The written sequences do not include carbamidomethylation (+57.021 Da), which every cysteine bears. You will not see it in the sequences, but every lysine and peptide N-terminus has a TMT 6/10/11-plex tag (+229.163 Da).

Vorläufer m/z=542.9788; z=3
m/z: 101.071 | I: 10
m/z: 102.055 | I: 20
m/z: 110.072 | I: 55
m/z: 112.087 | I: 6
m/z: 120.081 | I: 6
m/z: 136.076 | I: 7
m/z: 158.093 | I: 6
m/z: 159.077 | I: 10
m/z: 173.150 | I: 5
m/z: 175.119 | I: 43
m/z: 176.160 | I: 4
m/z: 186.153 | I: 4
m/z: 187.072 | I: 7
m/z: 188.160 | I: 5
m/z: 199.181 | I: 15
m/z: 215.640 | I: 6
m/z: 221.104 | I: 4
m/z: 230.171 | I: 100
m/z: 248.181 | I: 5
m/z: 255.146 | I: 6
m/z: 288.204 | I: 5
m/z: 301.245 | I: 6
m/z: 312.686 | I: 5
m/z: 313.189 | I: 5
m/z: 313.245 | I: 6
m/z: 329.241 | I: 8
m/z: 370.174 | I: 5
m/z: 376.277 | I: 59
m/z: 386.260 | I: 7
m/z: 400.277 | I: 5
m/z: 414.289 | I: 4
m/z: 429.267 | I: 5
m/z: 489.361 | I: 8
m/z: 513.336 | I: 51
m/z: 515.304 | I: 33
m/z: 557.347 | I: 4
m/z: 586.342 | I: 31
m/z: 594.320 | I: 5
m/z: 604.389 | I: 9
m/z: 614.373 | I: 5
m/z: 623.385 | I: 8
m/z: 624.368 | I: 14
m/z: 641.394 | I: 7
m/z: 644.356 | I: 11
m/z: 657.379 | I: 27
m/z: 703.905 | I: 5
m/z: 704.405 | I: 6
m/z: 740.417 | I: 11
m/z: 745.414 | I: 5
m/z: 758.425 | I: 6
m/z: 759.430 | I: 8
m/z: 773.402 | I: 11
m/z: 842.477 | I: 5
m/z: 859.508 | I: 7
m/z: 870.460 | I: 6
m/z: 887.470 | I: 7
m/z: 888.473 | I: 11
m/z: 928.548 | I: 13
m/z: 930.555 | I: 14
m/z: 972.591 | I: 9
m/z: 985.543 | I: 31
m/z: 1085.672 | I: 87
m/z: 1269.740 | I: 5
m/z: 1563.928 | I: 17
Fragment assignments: [(376.277, "y1 +K"), (513.336, "y2 +H"), (641.394, "y3 +Q"), (329.241, "b1 +V"), (400.277, "b2 +A"), (515.304, "b3 +D"), (586.342, "b4 +A"), (657.379, "b5 +A"), (758.425, "b6 +T"), (887.470, "b7 +E"), (623.385, "y3-H2O"), (624.368, "y3-NH3"), (312.686, "y3-NH3²⁺"), (740.417, "b6-H2O"), (301.245, "a1"), (101.071, "imm Q"), (102.055, "imm E"), (110.072, "imm H"), (230.171, "whole tag")]
Suggested sequence: VADAATEVQHK
Est. probability: 0.99
Alternative assignments: none found
PTMs: only the fixed ones
Elemental formula: C65[13C]8H121N17[15N]2O22
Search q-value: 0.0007
From protein: Centrosomal protein of 170 kDa (CEP170, Q5SW79)
Residues: 143-153
Species: Homo sapiens
Order not fixed by the main ion series: none

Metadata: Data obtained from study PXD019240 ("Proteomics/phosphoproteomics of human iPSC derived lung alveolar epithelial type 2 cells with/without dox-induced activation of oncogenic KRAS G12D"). Species sampled: Homo sapiens. Sample details: strain: iPSC line with NKX2-1 GFP and SFTPC tdTomato reporters; material: iPSC-derived alveolar epithelial type 2 cells; genotype: doxycycline-inducible KRAS G12D in AAVS1; extract: whole proteome; tmt mix: doxycycline vs vehicle. Digestion enzyme: trypsin. The mass spectrometer was Q Exactive HF-X. The software merged each recognised isotope cluster into one peak at charge 1.